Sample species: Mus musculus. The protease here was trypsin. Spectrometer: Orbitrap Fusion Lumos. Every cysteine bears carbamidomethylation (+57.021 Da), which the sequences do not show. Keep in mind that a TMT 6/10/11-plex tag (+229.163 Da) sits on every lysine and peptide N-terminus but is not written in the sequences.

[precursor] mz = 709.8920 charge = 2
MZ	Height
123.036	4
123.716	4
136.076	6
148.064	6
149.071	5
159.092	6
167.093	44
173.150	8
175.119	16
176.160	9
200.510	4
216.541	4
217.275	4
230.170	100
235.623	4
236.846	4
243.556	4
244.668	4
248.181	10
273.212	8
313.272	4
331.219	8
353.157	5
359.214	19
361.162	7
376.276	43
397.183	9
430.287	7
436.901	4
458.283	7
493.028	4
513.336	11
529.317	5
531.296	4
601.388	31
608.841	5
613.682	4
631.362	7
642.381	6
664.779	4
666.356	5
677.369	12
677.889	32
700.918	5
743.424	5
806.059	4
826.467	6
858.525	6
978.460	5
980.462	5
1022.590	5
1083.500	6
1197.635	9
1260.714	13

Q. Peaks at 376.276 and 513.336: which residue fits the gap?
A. Observed difference: 137.060. Matching residue: histidine (H). Residue mass: 137.059.

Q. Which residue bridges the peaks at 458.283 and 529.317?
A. Measured gap 71.034 versus residue mass 71.037: a match to alanine (A).

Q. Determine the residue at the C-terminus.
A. It is lysine (K).

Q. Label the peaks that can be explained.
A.
y1 376.28
y2 513.34
y3 642.38
y4 743.42
b1 359.21
b2 458.28
b3 529.32
y5-CH4SO 826.47
a1 331.22
a2 430.29
p-CH4SO 2+ 677.89
whole tag 230.17

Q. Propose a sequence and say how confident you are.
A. EVAM[Oxidation]TEHK
Estimated probability: 99%

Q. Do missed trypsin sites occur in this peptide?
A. None.

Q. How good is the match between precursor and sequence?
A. We calculate m/z 709.8893, so the error is +3.8 ppm.

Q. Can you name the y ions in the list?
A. y1, y2, y3 and y4.

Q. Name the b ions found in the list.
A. b1, b2 and b3.